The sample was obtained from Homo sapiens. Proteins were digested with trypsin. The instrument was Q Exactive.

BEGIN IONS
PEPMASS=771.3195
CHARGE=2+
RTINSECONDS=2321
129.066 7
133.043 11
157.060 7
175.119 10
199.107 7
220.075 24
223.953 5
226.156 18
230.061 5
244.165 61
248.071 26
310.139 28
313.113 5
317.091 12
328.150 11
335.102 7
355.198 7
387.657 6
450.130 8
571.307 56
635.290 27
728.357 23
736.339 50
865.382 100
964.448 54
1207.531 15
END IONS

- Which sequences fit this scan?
  C[Carbamidomethyl]SSDQVETQAC[Carbamidomethyl]TR (prob. 0.99)

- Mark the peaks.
  y7 (865.382) | y8 (964.448) | y6 (736.339) | y5 (635.290) | b2 (248.071) | a2 (220.075) | y10 (1207.531) | b3-H2O (317.091) | a1 (133.043) | y1 (175.119) | b4 (450.130) | b3 (335.102) | b2-H2O (230.061)

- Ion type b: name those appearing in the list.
  b2, b3 and b4.

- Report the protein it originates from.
  Tumor necrosis factor receptor superfamily member 1B (TNFRSF1B, P20333), residues 100 to 112.

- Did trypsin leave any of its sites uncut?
  Count: 0.

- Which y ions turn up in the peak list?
  y1, y5, y6, y7, y8 and y10.